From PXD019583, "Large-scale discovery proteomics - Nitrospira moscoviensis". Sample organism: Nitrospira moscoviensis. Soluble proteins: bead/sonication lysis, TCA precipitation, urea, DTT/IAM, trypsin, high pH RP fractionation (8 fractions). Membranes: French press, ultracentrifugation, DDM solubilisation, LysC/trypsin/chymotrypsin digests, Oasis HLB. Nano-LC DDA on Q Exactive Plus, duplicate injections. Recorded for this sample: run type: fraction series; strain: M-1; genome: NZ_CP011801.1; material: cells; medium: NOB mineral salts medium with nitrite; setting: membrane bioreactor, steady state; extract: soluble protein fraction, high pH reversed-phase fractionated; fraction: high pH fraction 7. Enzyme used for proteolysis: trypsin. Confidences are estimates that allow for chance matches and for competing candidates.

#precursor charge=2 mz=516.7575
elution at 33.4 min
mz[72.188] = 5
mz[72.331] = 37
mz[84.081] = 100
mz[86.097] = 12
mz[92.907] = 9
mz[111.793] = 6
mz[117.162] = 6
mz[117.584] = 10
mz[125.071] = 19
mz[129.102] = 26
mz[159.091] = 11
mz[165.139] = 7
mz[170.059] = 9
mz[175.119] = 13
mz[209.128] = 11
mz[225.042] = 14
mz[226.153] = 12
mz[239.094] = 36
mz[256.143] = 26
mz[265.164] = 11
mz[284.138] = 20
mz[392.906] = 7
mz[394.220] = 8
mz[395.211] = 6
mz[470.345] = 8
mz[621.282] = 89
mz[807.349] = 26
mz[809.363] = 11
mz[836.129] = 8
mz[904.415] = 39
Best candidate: KPWPSMMR - high
Chemical formula: C46H73N13O10S2
Monoisotopic mass: 1031.5045 Da
Precursor mass error: -3.9 ppm
Intensity explained: 52%
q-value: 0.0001
Source protein: Acetate--CoA ligase (acsA, A0A0K2GF43)
Position in protein: 466-473
Order not fixed by the main ion series: P4-M7
Peaks accounted for:
y1 175.119
y5 621.282
y6 807.349
y7 904.415
b2 226.153
b2-NH3 209.128
b3-H2O 394.220
b3-NH3 395.211
imm K-NH3 84.081
imm W 159.091